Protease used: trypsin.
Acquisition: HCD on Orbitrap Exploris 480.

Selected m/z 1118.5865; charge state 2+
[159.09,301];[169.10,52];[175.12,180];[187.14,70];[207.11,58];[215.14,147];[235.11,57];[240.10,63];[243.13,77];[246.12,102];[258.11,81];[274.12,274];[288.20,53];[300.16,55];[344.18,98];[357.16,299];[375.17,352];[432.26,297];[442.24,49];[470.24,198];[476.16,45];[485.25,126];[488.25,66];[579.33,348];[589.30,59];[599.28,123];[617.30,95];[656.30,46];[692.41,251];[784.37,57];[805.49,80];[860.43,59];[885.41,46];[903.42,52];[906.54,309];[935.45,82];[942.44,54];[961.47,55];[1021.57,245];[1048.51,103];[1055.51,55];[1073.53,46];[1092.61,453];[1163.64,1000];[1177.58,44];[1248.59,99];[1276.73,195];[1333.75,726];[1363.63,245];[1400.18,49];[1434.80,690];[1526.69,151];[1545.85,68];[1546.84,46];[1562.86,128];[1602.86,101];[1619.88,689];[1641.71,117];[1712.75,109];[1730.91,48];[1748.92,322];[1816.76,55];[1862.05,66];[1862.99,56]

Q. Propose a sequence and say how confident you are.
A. SWTLEGQTGIAADTLLFGSIR (99%)

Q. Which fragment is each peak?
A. {"y11": 1163.64, "y13": 1333.75, "y14": 1434.80, "y16": 1619.88, "y10": 1092.61, "b3": 375.17, "y5": 579.33, "y17": 1748.92, "y8": 906.54, "imm(W)": 159.09, "b3-H2O": 357.16, "y4": 432.26, "b2": 274.12, "y6": 692.41, "y9": 1021.57, "b4-H2O": 470.24, "y12": 1276.73, "y1": 175.12, "int(TL)": 215.14, "y15": 1562.86, "b5-H2O": 599.28, "a2": 246.12, "y16-NH3": 1602.86, "int(TLE)": 344.18, "b5": 617.30, "y7": 805.49, "int(LE)": 243.13, "int(TL-CO)": 187.14, "b4": 488.25, "a5": 589.30, "b7-H2O": 784.37, "int(LEG)": 300.16, "b10-H2O": 1055.51, "b9-H2O": 942.44, "y2": 288.20, "b8": 903.42, "y17-H2O": 1730.91, "b8-H2O": 885.41, "b6-H2O": 656.30, "b10": 1073.53}

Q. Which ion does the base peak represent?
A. The peak at m/z 1163.64 comes from y11, that is, the last 11 residues (AADTLLFGSIR), charge 1+.

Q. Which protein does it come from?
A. Membrane protein involved in aromatic hydrocarbon degradation (Pden_0590, A1AZK8), residues 226 to 246.